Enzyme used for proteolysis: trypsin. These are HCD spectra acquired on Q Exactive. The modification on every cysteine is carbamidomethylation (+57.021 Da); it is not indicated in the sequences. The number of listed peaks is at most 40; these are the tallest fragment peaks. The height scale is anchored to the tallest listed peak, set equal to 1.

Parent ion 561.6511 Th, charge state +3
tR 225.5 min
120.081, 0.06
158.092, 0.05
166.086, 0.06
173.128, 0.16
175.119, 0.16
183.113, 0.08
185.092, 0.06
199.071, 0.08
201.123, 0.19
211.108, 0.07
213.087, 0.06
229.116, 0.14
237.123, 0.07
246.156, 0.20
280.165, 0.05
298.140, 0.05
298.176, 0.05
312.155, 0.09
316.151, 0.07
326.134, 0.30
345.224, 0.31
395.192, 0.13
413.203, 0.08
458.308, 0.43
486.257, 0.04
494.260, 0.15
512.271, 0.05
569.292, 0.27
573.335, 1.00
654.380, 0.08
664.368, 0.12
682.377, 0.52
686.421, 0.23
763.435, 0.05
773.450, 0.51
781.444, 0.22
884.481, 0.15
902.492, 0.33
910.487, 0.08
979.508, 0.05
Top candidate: DPVTVGLVESLDLVAR (0.99)
PTMs: none
Chemical formula: C74H127N19O25
Error: +3.8 ppm
Bonds covered: 14 of 15
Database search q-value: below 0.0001
Observed mass: 1681.931 Da
Fragment ions:
ion	m/z
y1	175.119
y2	246.156
y3	345.224
y4	458.308
y5	573.335
y6	686.421
y7	773.450
y8	902.492
b2	213.087
b3	312.155
b4	413.203
b5	512.271
b6	569.292
b7	682.377
b8	781.444
b9	910.487
y1-NH3	158.092
y8-H2O	884.481
b4-H2O	395.192
b5-H2O	494.260
b7-H2O	664.368
b8-H2O	763.435
b10-H2O	979.508
a2	185.092
a7	654.380
int. VT-CO	173.128
int. VT-H2O	183.113
int. VT	201.123
int. VE-H2O	211.108
int. VE	229.116
int. PVT-H2O	280.165
int. VES-H2O	298.140
int. PVT	298.176
int. VES	316.151